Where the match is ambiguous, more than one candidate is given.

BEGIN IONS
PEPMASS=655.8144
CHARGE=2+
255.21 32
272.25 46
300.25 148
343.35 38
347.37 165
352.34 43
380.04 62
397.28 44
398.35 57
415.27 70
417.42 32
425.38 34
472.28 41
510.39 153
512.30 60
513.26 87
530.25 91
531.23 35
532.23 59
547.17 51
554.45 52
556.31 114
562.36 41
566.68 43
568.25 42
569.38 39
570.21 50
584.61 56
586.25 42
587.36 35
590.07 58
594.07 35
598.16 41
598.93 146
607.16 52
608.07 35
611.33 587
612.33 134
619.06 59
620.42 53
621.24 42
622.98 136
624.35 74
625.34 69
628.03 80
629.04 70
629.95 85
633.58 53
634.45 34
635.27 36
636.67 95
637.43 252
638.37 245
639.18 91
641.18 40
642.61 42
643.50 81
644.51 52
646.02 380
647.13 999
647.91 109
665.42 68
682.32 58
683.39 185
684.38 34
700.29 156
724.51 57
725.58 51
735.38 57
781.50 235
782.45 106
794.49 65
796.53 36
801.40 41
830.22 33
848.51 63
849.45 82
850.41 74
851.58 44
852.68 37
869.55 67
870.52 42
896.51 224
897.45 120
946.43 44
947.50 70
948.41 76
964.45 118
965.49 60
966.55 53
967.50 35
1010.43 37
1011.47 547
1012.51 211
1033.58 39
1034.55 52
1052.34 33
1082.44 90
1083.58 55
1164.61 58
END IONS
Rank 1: GGNADDGITYSLK - 0.50; alternatively GGNADDGITYSIK - 0.50
Leucine and isoleucine cannot be told apart here.
Measured neutral mass: 1309.614 Da
Assigned peaks (first sequence): {"347.37": "y3", "510.39": "y4", "611.33": "y5", "724.51": "y6", "781.50": "y7", "896.51": "y8", "1011.47": "y9", "1082.44": "y10", "598.93": "y11²⁺", "300.25": "b4", "415.27": "b5", "530.25": "b6", "700.29": "b8", "801.40": "b9", "964.45": "b10", "1164.61": "b12", "397.28": "b5-H2O", "512.30": "b6-H2O", "513.26": "b6-NH3", "570.21": "b7-NH3", "682.32": "b8-H2O", "683.39": "b8-NH3", "946.43": "b10-H2O", "947.50": "b10-NH3", "1034.55": "b11-NH3", "272.25": "a4", "647.13": "prec-H2O²⁺", "531.23": "b6 M+1", "612.33": "y5 M+1", "684.38": "b8-NH3 M+1", "782.45": "y7 M+1", "897.45": "y8 M+1", "965.49": "b10 M+1", "1012.51": "y9 M+1", "1083.58": "y10 M+1"}

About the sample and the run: The study's record names Bathymodiolus thermophilus and Bathymodiolus azoricus. Conditions of this sample: material: gill tissue. For digestion, trypsin was used. Fragments were measured at unit resolution, so match them within 0.5 m/z.